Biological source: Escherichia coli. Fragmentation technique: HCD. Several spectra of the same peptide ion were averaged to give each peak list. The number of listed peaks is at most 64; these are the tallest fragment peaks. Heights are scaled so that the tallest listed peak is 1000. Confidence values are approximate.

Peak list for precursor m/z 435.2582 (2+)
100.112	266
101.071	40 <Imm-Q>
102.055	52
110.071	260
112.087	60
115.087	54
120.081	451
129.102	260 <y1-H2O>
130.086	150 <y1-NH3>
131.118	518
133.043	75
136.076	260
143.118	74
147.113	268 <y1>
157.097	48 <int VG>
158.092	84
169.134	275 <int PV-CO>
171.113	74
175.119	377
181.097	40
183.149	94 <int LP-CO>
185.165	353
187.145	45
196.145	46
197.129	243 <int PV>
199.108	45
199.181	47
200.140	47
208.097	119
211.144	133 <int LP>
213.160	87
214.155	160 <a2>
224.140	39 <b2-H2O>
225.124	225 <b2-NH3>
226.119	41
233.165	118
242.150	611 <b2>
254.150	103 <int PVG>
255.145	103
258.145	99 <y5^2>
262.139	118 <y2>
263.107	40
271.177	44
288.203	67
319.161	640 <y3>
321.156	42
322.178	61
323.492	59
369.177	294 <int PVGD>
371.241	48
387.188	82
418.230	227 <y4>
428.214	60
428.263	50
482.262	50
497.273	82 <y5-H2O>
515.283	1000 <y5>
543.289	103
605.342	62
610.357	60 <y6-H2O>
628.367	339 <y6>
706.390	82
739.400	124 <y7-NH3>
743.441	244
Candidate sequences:
1) LQLPVGDK, 0.99
Molecular formula: C39H68N10O12 | Monoisotopic mass: 868.5018 Da | Share of listed intensity explained: 54% | Bond coverage: 6 of 7 | Source protein: LPS-assembly protein LptD (lptD, P31554) | Location: 216-223 | Residues whose order the peaks leave open: L1-Q2